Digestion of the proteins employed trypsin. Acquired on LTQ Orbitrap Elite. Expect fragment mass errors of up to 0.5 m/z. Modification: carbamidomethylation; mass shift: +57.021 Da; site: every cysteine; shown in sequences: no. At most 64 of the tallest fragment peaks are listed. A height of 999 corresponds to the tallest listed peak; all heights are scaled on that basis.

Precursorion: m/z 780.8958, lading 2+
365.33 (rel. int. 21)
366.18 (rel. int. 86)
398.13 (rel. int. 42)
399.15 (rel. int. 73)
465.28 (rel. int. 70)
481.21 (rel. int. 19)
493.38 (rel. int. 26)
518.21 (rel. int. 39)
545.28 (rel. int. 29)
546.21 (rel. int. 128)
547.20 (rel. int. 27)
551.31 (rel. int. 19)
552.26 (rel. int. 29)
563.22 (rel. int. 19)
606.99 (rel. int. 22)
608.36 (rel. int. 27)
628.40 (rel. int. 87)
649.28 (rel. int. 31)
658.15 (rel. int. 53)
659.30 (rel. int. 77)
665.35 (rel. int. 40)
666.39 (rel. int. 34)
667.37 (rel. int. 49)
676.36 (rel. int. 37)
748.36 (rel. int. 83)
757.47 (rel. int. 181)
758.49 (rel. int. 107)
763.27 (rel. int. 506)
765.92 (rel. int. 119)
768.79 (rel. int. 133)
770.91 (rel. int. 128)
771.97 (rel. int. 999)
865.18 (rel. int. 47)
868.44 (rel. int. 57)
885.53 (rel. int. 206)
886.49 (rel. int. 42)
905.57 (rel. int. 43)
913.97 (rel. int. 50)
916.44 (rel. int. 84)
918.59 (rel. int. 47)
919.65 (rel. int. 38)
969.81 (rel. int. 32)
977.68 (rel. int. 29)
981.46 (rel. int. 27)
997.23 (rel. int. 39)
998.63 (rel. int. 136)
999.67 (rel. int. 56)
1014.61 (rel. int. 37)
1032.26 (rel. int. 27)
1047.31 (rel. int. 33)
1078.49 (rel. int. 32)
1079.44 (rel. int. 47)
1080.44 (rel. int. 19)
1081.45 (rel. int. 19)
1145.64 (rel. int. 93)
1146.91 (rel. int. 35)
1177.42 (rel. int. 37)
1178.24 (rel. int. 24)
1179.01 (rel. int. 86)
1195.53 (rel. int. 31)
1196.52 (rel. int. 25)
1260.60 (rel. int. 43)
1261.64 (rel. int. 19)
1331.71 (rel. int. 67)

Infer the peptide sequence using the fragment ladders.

Precursor neutral mass is 1559.777 Da (m/z 780.8958, charge state 2+).

The y series is read from the C-terminus and starts from water plus a proton (19.018):
y? 366.18: +347.16 = an unresolved gap
y? 465.28: +99.10 = V
y? 628.40: +163.12 = Y
y? 757.47: +129.07 = E
y? 885.53: +128.06 = K/Q
y? 998.63: +113.10 = L/I
y? 1145.64: +147.01 = F
y? 1260.60: +114.96 = D
y? 1331.71: +71.11 = A
From the last y ion to the intact peptide (MH+): 229.07 = a gap that could be D + N, or K/Q + T

Reading the b ions from the N-terminus, with a proton (1.007) as the start:
b? 563.22: +562.21 = an unresolved gap
b? 676.36: +113.14 = L/I
b? 1195.53: +519.17 = an unresolved gap
From the last b ion to the whole peptide (MH+ - H2O): 347.24 = an unresolved gap

So far the sequence reads (229.07 Da)ADFL(K/Q)EYV(347.16 Da), with masses in place of the unread parts. I and L are not distinguished.

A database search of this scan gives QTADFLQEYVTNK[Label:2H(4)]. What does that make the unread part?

- QT: calculated 229.106, observed 229.07
- TNK[Label:2H(4)]: calculated 347.211, observed 347.16
Its calculated mass is 1559.777 Da, and the precursor gives 1559.777.

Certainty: high, 99%
What each peak is: 366.18: y3; 465.28: y4; 628.40: y5; 757.47: y6; 885.53: y7; 998.63: y8; 1145.64: y9; 1260.60: y10; 1331.71: y11; 563.22: b5; 676.36: b6; 1195.53: b10; 868.44: y7-NH3; 981.46: y8-NH3; 398.13: b4-H2O; 399.15: b4-NH3; 545.28: b5-H2O; 546.21: b5-NH3; 659.30: b6-NH3; 916.44: b8-NH3; 1078.49: b9-H2O; 1079.44: b9-NH3; 771.97: p-H2O^2; 547.20: b5-NH3 iso1; 758.49: y6 iso1; 886.49: y7 iso1; 999.67: y8 iso1; 1080.44: b9-NH3 iso1; 1196.52: b10 iso1; 1261.64: y10 iso1